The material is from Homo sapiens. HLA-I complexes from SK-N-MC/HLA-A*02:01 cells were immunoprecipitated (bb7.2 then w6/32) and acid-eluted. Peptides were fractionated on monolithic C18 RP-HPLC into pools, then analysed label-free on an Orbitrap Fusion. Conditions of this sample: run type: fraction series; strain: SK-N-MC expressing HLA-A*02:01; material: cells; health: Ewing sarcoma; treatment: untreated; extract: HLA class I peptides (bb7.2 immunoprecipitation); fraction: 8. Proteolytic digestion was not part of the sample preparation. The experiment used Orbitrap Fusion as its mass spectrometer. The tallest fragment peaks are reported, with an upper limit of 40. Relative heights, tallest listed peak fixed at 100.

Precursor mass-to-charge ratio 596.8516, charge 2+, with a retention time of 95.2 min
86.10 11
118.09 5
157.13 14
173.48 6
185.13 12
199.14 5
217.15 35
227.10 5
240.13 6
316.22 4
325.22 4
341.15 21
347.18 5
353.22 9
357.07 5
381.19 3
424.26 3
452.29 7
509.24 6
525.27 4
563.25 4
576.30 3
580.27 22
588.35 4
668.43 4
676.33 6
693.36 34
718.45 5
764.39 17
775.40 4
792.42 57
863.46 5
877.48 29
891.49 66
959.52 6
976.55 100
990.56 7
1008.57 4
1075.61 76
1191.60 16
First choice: ALPENPAALVVV
How sure: very high, 99%
Bond coverage: 7 of 11
Source protein: C-type mannose receptor 2 (MRC2, Q9UBG0)
Protein positions: 1407-1418
Neutral mass: 1191.689 Da
Order taken from the database: A1-L2, P3-N5, P6-A7
Explained peaks: immonium L/I (86.10), y1 (118.09), a2 (157.13), b2 (185.13), y2-H2O (199.14), y2 (217.15), internal PE (227.10), internal PAA (240.13), y3 (316.22), internal PEN (341.15), internal PAAL (353.22), internal PAALV (452.29), internal PENPA (509.24), b5 (525.27), internal PENPAA (580.27), y7 (668.43), b7-NH3 (676.33), b7 (693.36), b8 (764.39), b9 (877.48), b10-NH3 (959.52), b10 (976.55), y10-H2O (990.56), y10 (1008.57), b11 (1075.61)